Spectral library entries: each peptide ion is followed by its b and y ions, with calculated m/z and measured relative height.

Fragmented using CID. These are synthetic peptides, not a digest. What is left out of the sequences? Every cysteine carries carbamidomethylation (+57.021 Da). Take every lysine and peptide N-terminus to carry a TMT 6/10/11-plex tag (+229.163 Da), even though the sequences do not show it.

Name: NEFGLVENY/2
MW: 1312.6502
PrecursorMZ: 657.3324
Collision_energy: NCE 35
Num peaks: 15
296.124 160 y2
344.213 150 b1
425.167 250 y3
473.256 90 b2
524.235 230 y4
620.324 170 b3
637.319 50 y5
677.346 50 b4
694.341 40 y6
790.430 629 b5
841.409 50 y7
889.498 999 b6
970.452 20 y8
1018.541 450 b7
1132.584 60 b8

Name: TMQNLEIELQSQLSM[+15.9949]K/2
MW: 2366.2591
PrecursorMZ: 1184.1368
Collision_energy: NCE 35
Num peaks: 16
376.276 166 y1
590.317 166 b3
610.343 166 y3
704.360 333 b4
817.444 500 b5
938.518 500 y6
946.487 999 b6
1059.571 999 b7
1066.576 333 y7
1188.613 333 b8
1301.697 500 b9
1308.703 500 y9
1421.787 333 y10
1429.756 500 b10
1550.830 166 y11
1757.931 333 b13

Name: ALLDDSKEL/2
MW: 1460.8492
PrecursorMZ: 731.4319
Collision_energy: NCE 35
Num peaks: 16
301.207 210 b1
414.291 290 b2
524.790 40 y7^2
527.375 180 b3
581.332 10 y8^2
601.363 310 b7^2
618.402 999 y3
642.402 669 b4
665.885 579 b8^2
705.434 909 y4
757.429 729 b5
820.461 599 y5
844.461 50 b6
935.488 310 y6
1048.572 260 y7
1161.656 200 y8

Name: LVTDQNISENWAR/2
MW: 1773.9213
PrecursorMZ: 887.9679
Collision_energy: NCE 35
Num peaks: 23
343.254 330 b1
432.235 20 y3
442.323 240 b2
543.370 100 b3
546.278 290 y4
658.397 999 b4
675.321 120 y5
716.844 10 y12^2
762.353 180 y6
786.456 160 b5
875.437 30 y7
900.499 140 b6
989.480 100 y8
1013.583 190 b7
1100.615 300 b8
1117.538 839 y9
1229.657 170 b9
1232.565 120 y10
1333.613 270 y11
1343.700 40 b10
1432.682 210 y12
1529.780 10 b11
1600.817 40 b12